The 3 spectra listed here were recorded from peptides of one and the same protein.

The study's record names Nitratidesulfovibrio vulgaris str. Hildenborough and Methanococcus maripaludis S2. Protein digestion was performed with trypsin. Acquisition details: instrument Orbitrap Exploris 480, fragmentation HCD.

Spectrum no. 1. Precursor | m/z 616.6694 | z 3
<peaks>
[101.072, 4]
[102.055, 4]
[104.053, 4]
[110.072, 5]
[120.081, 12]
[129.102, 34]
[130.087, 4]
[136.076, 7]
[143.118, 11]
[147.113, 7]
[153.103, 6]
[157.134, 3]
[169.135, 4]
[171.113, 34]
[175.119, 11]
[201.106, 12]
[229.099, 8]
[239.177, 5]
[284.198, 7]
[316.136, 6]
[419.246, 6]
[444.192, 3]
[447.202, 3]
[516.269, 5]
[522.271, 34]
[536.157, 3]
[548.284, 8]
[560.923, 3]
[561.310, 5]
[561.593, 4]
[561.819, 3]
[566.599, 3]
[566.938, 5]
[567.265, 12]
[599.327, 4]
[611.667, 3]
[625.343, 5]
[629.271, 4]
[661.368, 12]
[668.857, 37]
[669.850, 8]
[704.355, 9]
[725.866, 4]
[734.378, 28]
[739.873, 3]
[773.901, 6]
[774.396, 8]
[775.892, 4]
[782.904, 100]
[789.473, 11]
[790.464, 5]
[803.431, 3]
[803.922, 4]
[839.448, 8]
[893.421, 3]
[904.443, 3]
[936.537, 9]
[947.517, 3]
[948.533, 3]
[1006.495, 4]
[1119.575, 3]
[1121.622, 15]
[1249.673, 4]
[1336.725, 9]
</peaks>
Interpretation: VAIPMSQGQFKIEMIR
Assignment confidence: 0.99
Other candidates: none close
Fragment assignments: y1 at 175.119 | y3 at 419.246 | y4 at 548.284 | y5 at 661.368 | y6 at 789.473 | y7 at 936.537 | y9 at 1121.622 | y9^2+ at 561.310 | y10 at 1249.673 | y10^2+ at 625.343 | y11 at 1336.725 | y11^2+ at 668.857 | y12^2+ at 734.378 | y13^2+ at 782.904 | y13^3+ at 522.271 | y14^2+ at 839.448 | b2 at 171.113 | b3 at 284.198 | b6 at 599.327 | y12-NH3^2+ at 725.866 | y13-H2O^2+ at 773.901 | y13-NH3^2+ at 774.396 | b2-H2O at 153.103 | a2 at 143.118 | int. PM-CO at 201.106 | int. PM at 229.099 | int. PMS at 316.136 | int. PMSQ at 444.192 | int. PMSQGQ at 629.271 | immonium Q at 101.072 | immonium E at 102.055 | immonium M at 104.053 | immonium F at 120.081

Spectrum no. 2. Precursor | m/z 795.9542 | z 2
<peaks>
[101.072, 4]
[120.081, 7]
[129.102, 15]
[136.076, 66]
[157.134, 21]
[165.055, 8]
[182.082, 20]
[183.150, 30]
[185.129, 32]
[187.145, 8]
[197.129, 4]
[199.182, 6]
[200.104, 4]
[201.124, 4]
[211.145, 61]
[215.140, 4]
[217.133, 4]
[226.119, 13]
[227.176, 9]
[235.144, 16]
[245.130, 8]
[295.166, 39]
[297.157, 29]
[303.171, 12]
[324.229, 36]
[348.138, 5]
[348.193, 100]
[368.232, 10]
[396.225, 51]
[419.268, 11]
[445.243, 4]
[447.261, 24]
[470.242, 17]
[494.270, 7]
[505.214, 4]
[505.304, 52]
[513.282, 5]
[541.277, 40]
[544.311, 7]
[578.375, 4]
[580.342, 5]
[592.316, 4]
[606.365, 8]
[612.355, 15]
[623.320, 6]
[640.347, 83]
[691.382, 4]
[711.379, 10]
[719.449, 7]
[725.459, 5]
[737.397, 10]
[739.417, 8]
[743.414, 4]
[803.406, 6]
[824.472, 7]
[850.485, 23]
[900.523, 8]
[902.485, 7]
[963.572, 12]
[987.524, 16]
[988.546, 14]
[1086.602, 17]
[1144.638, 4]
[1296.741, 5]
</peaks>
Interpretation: AIYVPFPQAVPLLY
Assignment confidence: 0.99
Other candidates: none close
Fragment assignments: y1 at 182.082 | y2 at 295.166 | y4 at 505.304 | y8 at 900.523 | y10 at 1144.638 | b2 at 185.129 | b3 at 348.193 | b4 at 447.261 | b5 at 544.311 | b6 at 691.382 | b9 at 987.524 | b10 at 1086.602 | b12 at 1296.741 | a2 at 157.134 | a4 at 419.268 | int. PQA at 297.157 | int. PLL at 324.229 | int. PQAV at 396.225 | int. PFPQ at 470.242 | int. PFPQA at 541.277 | int. PQAVPL at 606.365 | int. PFPQAV at 640.347 | immonium Q at 101.072 | immonium F at 120.081 | immonium Y at 136.076

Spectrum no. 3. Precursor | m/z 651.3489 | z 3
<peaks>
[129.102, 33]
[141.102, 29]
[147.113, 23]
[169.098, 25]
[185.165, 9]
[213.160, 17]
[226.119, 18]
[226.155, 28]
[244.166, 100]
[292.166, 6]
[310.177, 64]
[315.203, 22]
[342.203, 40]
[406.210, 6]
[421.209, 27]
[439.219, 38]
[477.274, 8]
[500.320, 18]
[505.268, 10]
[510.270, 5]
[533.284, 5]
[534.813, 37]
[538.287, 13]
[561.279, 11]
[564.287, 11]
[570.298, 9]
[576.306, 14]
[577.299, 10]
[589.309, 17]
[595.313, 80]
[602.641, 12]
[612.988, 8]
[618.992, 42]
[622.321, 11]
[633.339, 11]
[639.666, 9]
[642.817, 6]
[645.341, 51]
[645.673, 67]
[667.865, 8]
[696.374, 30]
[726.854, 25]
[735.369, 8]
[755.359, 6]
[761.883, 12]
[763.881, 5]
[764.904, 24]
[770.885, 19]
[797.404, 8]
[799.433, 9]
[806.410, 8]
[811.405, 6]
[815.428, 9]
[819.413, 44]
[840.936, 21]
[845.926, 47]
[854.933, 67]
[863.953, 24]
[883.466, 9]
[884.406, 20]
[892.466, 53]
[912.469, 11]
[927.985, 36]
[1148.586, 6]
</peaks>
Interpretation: PAGPTHGHEIRPSDGKAPK
Assignment confidence: 0.90
Other candidates: none close
Fragment assignments: y1 at 147.113 | y2 at 244.166 | y3 at 315.203 | y5 at 500.320 | y8 at 799.433 | y10^2+ at 534.813 | y12^2+ at 667.865 | y13^2+ at 696.374 | y14^2+ at 764.904 | y15^2+ at 815.428 | y16^2+ at 863.953 | y16^3+ at 576.306 | y17^2+ at 892.466 | y17^3+ at 595.313 | y18^2+ at 927.985 | y18^3+ at 618.992 | b2 at 169.098 | b3 at 226.119 | b6 at 561.279 | b8 at 755.359 | b9 at 884.406 | b11^2+ at 577.299 | b14^2+ at 726.854 | b16^2+ at 819.413 | b17^2+ at 854.933 | y1-H2O at 129.102 | y2-H2O at 226.155 | y17-H2O^2+ at 883.466 | b5-H2O at 406.210 | b17-H2O^2+ at 845.926 | a2 at 141.102 | a6 at 533.284 | precursor-H2O^3+ at 645.341 | precursor-NH3^3+ at 645.673

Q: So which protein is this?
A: H(2)/formate:CoB-CoM heterodisulfide,ferredoxin reductase subunit A (hdrA, Q6LWL2, Methanococcus maripaludis).

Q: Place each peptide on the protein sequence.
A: AIYVPFPQAVPLLY (273-286), PAGPTHGHEIRPSDGKAPK (361-379), VAIPMSQGQFKIEMIR (561-576).

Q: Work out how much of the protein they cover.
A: Residue count: 49 covered of 658 total (7%).